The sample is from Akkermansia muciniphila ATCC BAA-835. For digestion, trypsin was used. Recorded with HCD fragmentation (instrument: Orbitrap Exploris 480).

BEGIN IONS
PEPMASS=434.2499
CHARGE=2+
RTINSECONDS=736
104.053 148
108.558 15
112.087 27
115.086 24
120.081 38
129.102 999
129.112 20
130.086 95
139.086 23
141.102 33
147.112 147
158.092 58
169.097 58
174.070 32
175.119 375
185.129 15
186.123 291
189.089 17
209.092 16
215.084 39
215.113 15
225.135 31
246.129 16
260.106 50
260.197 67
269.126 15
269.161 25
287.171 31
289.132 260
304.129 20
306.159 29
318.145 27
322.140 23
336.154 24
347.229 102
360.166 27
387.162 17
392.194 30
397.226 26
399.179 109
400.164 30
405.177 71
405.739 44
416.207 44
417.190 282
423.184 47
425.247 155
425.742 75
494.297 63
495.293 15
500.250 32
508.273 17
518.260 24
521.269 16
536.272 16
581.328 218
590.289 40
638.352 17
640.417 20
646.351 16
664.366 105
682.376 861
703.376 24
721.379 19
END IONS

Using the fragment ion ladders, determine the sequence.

At charge 2+, a precursor m/z of 434.2499 gives a neutral mass of 866.485 Da.

The y ladder begins at 19.018 (water plus a proton) and is read from the C-terminus:
y1 147.112: +128.094 = K
y2 260.197: +113.085 = L/I
y3 347.229: +87.032 = S
y4 494.297: +147.068 = F
y5 581.328: +87.031 = S
y6 682.376: +101.048 = T
MH+ exceeds the last y ion by 185.12, corresponding to maybe G + K; order not shown

Stepping through the b ions from the N-terminus, beginning from a proton (1.007):
b2 186.123: +185.116 = maybe G + K; order not shown
b3 287.171: +101.048 = T
b5 521.269: +234.098 = maybe A + Y, or F + S, or H + P; order not shown
MH+ minus water minus the last b ion: 328.21 = unidentified residues

That gives <185.116>TSFSLK; these steps do not settle the rest. Read L as L or I.

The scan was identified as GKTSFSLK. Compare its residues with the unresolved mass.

Gap 185.116 -> GK (185.116)
Peptide mass: 866.486 Da (calculated).

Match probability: 99%
Assigned peaks: y_1-H2O (129.102); y_6 (682.376); b_2 (186.123); y_5 (581.328); parent-H2O^2 (425.247); y_1 (147.112); y_6-H2O (664.366); y_3 (347.229); y_1-NH3 (130.086); y_2 (260.197); y_4 (494.297); b_2-NH3 (169.097); TSFS internal (423.184); y_7^2 (405.739); b_6-H2O (590.289); imm(F) (120.081); b_3 (287.171); TSF-H2O internal (318.145); y_7-NH3^2 (397.226); b_3-H2O (269.161); b_7-H2O (703.376); TSF internal (336.154); SFS internal (322.140); SFS-H2O internal (304.129); TS internal (189.089); b_5 (521.269)